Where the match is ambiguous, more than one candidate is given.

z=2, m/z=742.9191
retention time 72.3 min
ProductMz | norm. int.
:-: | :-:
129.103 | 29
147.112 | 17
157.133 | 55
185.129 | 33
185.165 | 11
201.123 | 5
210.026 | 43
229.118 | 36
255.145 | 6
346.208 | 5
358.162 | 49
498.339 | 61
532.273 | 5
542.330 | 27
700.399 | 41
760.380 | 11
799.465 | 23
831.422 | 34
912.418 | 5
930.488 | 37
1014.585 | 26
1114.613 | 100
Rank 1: VEELSKVSAPVAQK (0.99)
PTMs: none
Mass error: -0.6 ppm
Explained intensity: 39%
Backbone bonds with an ion: 8 of 13
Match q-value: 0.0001
Protein's organism: Pseudomonas putida
Observed mass: 1483.824 Da
Order not fixed by the main ion series: V1-E2, S5-K6, S8-A9, P10-V11, A12-Q13
Fragment ions: 129.103 (y1-H2O), 147.112 (y1), 201.123 (a2), 229.118 (b2), 346.208 (y3), 358.162 (b3), 542.330 (y5), 700.399 (y7), 799.465 (y8), 1014.585 (y10)

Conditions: Derived from Pseudomonas putida KT2440. Conditions of this sample: strain: PaW85 (KT2440 isogenic); material: whole cells; genotype: rluA deletion; medium: M9 glucose + casamino acids; time: mid-log phase. The sample was digested using trypsin. Instrument for these spectra: LTQ Orbitrap XL.